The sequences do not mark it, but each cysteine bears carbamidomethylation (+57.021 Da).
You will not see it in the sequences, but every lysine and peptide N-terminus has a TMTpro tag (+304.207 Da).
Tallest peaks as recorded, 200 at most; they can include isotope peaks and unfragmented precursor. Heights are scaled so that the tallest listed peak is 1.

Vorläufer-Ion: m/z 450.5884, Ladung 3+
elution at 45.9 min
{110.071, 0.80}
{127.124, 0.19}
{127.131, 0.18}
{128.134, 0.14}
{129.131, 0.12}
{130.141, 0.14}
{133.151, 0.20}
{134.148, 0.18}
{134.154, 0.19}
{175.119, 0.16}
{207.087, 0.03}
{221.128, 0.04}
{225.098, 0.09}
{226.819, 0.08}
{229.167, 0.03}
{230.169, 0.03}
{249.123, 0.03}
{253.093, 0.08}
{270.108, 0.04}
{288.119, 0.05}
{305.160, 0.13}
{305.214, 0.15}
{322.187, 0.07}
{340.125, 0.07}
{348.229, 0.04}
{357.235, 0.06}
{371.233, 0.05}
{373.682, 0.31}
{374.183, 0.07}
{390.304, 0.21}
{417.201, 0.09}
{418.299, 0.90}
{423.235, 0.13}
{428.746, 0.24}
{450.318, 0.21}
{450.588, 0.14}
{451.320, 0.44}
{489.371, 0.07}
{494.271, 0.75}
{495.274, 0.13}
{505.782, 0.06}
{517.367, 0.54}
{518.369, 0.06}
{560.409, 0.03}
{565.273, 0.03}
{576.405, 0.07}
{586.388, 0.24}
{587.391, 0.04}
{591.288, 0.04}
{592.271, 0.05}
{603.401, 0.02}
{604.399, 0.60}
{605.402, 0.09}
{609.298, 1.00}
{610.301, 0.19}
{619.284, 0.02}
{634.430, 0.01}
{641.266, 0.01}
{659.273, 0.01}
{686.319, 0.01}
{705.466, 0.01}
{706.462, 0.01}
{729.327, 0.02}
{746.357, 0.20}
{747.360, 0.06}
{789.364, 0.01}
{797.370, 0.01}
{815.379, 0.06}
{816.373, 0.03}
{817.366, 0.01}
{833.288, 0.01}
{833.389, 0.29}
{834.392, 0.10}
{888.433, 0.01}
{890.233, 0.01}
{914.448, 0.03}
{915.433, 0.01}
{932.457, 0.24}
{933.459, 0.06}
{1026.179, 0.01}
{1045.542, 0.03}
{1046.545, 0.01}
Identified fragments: 110.071 imm(H), 127.124 reporter, 127.131 reporter, 128.134 reporter, 129.131 reporter, 130.141 reporter, 133.151 reporter, 134.148 reporter, 134.154 reporter, 175.119 y1, 207.087 internal-SH-H2O, 221.128 internal-TF-CO, 225.098 internal-SH, 249.123 internal-TF, 253.093 internal-HD, 270.108 internal-DAT-H2O, 288.119 internal-DAT, 305.160 y2-NH3, 305.214 tag ion, 322.187 y2, 340.125 internal-SHD, 371.233 b4++, 373.682 y6++, 374.183 y6++ isotope, 390.304 a1, 417.201 y7++, 418.299 b1, 423.235 y3, 428.746 b5++, 450.588 p+++, 489.371 a2, 494.271 y4, 495.274 y4 isotope, 505.782 b7-H2O++, 517.367 b2, 518.369 b2 isotope, 576.405 a3, 586.388 b3-H2O, 587.391 b3-H2O isotope, 591.288 y5-H2O, 592.271 y5-NH3, 604.399 b3, 605.402 b3 isotope, 609.298 y5, 610.301 y5 isotope, 729.327 y6-NH3, 746.357 y6, 747.360 y6 isotope, 815.379 y7-H2O, 833.389 y7, 834.392 y7 isotope, 914.448 y8-H2O, 915.433 y8-NH3, 932.457 y8, 933.459 y8 isotope
Candidate peptides:
- LVSHDATFR | confident, 99%
Mods: only the fixed ones
Monoisotopic mass: 1348.7424 Da
Precursor mass error: +0.7 ppm
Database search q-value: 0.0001
Order taken from the database: none

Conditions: The sample was digested using trypsin. Source instrument: Orbitrap Fusion Lumos.